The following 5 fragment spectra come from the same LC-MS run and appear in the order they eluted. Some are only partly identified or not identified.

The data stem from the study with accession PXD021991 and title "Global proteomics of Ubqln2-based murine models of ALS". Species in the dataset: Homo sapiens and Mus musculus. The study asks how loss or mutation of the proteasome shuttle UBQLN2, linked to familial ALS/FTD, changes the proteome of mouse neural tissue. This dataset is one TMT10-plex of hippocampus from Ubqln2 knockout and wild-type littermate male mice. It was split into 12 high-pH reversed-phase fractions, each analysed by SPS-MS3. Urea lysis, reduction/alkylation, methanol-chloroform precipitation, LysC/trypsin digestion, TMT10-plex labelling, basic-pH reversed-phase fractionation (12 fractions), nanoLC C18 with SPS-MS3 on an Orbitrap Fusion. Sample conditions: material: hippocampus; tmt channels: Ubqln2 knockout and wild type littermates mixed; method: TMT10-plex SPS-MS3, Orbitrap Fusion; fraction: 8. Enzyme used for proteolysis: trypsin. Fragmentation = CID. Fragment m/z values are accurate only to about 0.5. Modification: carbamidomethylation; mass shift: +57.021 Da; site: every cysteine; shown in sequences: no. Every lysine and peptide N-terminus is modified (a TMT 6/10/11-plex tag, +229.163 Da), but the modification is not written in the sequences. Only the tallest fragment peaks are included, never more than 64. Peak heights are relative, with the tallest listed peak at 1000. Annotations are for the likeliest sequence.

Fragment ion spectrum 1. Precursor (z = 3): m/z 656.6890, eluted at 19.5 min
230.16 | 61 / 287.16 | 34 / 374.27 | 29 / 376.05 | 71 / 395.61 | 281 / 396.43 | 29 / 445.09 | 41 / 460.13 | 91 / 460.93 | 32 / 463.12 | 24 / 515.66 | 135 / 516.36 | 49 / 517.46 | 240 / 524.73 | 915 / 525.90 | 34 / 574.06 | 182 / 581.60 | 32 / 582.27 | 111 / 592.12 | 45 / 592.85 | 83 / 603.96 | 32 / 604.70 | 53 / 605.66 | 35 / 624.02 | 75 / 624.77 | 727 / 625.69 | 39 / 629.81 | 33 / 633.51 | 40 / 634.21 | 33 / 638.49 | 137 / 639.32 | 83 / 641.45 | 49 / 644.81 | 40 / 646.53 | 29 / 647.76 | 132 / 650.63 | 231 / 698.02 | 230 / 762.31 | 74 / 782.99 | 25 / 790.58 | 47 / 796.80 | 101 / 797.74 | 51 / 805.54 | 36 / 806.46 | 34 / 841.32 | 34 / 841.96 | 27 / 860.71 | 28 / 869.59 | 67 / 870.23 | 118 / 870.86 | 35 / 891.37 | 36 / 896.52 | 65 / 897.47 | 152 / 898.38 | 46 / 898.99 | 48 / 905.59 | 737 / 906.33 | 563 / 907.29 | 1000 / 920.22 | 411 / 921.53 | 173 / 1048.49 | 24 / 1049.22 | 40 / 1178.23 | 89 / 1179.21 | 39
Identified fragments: 460.13 is y6; 517.46 is y7 +G; 574.06 is y8 +G; 638.49 is y13^2+; 796.80 is y16^2+ +AM(+15.99)V; 374.27 is b2 +SG; 445.09 is b3 +A; 592.12 is b4 +M(+15.99); 1048.49 is b6 +VK; 524.73 is b6^2+; 896.52 is b17^2+; 460.93 is y6 isotope
Peptide: SGAM(+15.99)VKMAAAGGGGGGGR at M+2
How sure: 95%
Next best: n/a
Modifications: oxidation on M4
Chemical formula: C74[13C]8H142N24[15N]2O25S2
Calculated mass: 1965.0290 Da
Protein: Heterogeneous nuclear ribonucleoprotein L (HNRNPL, P14866)
Protein positions: 29-46
Order not fixed by the main ion series: S1-G2, M7-A10

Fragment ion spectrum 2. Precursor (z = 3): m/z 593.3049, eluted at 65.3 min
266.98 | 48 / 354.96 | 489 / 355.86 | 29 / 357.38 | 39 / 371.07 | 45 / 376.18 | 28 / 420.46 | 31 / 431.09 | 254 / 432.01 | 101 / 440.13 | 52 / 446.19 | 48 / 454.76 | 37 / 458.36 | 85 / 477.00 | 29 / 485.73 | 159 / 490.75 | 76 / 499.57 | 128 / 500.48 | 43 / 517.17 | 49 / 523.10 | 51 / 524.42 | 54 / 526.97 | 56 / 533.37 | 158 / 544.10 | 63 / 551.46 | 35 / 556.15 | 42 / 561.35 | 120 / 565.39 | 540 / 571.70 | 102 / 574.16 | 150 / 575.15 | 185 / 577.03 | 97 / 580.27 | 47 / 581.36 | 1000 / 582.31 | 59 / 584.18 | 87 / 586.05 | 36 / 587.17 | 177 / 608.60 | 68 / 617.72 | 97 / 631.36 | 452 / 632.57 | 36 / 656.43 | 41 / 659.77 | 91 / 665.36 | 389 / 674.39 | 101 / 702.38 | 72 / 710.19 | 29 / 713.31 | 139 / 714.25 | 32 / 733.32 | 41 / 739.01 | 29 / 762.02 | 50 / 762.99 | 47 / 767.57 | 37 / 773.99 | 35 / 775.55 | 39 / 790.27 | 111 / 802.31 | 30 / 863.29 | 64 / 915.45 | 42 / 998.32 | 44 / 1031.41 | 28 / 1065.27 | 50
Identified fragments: 431.09 is y4; 863.29 is y8; 533.37 is y10^2+ +N(+0.98)S; 517.17 is b3 +GET; 713.31 is b5 +PV; 915.45 is b7 +N(+0.98)S; 458.36 is b7^2+; 617.72 is b10^2+ +TMS; 674.39 is b11^2+ +I; 565.39 is b9-H2O^2+; 665.36 is b11-H2O^2+; 631.36 is y6 or y12^2+; 432.01 is y4 isotope; 714.25 is b5 isotope
Peptide: GETPVN(+0.98)STMSIGQAR
How sure: 95%
Next best: n/a
Modifications: deamidation on N6
Chemical formula: C70[13C]4H125N20[15N]O27S
Calculated mass: 1776.8879 Da
Protein: Guanine nucleotide-binding protein G(I)/G(S)/G(O) subunit gamma-3 (GNG3, P63215)
Protein positions: 3-17
Order not fixed by the main ion series: G1-T3, P4-V5, N6-S7, T8-S10, G12-R15

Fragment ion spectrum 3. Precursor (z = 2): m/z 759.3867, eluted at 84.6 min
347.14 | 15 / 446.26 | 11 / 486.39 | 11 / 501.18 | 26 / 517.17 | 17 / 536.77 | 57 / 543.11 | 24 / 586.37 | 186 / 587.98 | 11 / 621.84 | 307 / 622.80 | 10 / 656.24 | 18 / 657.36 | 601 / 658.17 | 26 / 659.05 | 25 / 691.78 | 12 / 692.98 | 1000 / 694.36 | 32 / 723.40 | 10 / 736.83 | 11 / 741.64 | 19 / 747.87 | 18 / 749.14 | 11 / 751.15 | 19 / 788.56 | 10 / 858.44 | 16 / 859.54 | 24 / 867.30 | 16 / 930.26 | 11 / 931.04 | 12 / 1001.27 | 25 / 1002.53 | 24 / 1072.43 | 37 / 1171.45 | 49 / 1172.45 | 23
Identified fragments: 859.54 is b7; 1001.27 is b9 +AA; 1072.43 is b10 +A; 1171.45 is b11 +V; 586.37 is b11^2+; 1172.45 is b11 isotope
Peptide: DAETAAAAAAVAAAD
How sure: 90%
Next best: n/a
Modifications: only the fixed ones
Chemical formula: C60[13C]4H105N16[15N]O25
Calculated mass: 1516.7572 Da
Specificity: one end was not made by the enzyme
Order not fixed by the main ion series: D1-A7, A12-D15

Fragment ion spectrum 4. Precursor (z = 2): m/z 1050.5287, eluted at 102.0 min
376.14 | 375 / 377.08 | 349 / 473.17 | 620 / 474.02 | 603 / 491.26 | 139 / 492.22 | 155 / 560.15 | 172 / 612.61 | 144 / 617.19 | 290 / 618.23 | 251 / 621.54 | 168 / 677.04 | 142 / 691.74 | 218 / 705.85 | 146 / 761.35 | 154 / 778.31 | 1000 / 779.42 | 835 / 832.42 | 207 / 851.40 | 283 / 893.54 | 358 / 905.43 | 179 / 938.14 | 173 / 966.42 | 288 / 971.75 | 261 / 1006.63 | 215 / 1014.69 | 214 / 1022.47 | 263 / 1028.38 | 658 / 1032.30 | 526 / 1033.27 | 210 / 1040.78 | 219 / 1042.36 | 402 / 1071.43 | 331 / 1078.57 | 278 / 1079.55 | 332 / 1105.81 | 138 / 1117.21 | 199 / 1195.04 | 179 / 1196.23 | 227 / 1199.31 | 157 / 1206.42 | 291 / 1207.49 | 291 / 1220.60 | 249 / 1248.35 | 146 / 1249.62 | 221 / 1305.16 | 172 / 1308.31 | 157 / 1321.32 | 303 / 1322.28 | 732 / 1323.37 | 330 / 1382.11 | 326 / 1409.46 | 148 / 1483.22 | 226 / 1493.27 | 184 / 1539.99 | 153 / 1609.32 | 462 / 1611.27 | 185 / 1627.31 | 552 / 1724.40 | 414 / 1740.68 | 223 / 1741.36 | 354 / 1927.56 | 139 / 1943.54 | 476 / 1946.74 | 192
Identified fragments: 376.14 is y1 +K; 491.26 is y2 +D; 905.43 is y6; 1740.68 is y14; 832.42 is b6; 1079.55 is b8 +SC; 1249.62 is y9-H2O
Peptide: ESSSVLSCDISVDDK at M+1
How sure: 30%
Next best: n/a

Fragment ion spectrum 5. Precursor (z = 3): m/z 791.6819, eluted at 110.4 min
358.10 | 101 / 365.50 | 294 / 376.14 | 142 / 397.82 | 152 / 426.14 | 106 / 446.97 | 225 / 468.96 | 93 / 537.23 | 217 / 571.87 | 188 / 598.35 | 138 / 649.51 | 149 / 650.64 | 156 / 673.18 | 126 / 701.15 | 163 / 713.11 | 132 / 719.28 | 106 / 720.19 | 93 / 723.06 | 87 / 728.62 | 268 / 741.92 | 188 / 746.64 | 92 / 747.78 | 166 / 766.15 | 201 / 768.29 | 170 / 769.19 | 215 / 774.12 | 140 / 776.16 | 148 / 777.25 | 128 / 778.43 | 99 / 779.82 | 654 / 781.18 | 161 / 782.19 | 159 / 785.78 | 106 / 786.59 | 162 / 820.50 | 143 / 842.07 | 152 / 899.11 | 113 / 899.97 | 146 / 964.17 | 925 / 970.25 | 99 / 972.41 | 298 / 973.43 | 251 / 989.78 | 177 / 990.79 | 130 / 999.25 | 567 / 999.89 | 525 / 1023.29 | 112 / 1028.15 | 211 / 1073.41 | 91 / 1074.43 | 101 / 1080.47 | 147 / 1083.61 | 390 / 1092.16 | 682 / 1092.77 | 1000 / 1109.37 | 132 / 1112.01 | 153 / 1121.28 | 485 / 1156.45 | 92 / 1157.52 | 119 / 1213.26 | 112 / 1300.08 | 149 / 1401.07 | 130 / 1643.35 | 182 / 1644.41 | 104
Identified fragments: 376.14 is y4; 446.97 is y5 +A; 842.07 is y8 +DEE(+21.98); 970.25 is y9 +Q; 1213.26 is y11 +DQ; 673.18 is b4; 972.41 is b6 +LW; 1073.41 is b7 +T; 766.15 is b11^2+; 964.17 is b14^2+ +DEE(+21.98); 999.25 is b15^2+ +A; 1028.15 is b16^2+ +G; 1092.77 is b17^2+ +E; 1121.28 is b18^2+ +G; 358.10 is y4-H2O; 768.29 is b5-H2O; 1083.61 is b17-H2O^2+; 1112.01 is b18-H2O^2+; 785.78 is precursor-H2O^3+
Peptide: DNLTLWTSDQQDEEAGEGN with a sodium ion in place of a proton (+21.982 Da) (unlocalised)
How sure: 90%
Next best: n/a